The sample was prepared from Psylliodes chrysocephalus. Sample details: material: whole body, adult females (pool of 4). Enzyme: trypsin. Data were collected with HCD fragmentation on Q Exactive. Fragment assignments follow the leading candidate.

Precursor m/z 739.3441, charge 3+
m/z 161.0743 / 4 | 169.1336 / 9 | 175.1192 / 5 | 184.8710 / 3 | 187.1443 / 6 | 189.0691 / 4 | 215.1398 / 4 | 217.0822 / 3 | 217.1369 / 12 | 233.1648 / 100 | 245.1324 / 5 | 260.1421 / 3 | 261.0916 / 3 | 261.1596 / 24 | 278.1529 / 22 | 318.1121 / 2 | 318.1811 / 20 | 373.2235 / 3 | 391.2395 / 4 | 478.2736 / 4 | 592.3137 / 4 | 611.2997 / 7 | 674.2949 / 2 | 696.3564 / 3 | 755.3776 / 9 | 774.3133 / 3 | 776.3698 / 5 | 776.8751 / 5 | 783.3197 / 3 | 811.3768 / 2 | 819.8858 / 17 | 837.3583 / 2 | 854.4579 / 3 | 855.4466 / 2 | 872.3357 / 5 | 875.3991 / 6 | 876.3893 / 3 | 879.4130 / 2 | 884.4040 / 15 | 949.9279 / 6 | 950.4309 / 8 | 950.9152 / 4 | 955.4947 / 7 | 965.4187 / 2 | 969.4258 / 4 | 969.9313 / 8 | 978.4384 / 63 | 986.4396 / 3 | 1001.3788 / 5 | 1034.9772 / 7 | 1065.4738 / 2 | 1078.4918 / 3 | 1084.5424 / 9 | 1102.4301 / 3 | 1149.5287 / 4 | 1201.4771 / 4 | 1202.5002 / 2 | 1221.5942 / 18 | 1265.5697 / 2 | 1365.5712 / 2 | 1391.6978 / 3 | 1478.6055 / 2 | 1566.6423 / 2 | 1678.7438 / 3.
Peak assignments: 278.15 is y2 +MK, 391.24 is y3 +I, 478.27 is y4 +S, 592.31 is y5 +N, 755.38 is y6 +Y, 854.46 is y7 +V, 955.49 is y8 +T, 1084.54 is y9 +E, 1221.59 is y10 +H, 611.30 is y10^2, 1391.70 is y12 +GI, 696.36 is y12^2, 776.37 is y13^2 +C[+57.0215], 819.89 is y14^2 +S, 884.40 is y15^2 +E, 949.93 is y16^2 +M, 978.44 is y17^2 +G, 1034.98 is y18^2 +L, 261.16 is b2 +FL, 318.18 is b3 +G, 969.93 is b17^2, 260.14 is y2-H2O, 811.38 is y14-NH3^2, 875.40 is y15-H2O^2, 969.43 is y17-H2O^2, 233.16 is a2, 161.07 is int GM-CO, 189.07 is int GM, 217.08 is int ES, 217.14 is int IM-CO, 245.13 is int IM, 261.09 is int ME, 318.11 is int GME, 776.88 is y13^2 iso1, 950.43 is y16^2 iso1
Peptide candidates:
1. FLGMESC[+57.0215]GIHETVYNSIMK (99%)
Modifications: carbamidomethylation on C7 | Chemical formula: C96H150N24O30S3 | Calculated mass: 2215.0112 Da | Precursor error: -0.3 ppm | Cleavages seen: 16 of 18 | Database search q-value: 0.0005 | Precursor neutral mass: 2215.010 Da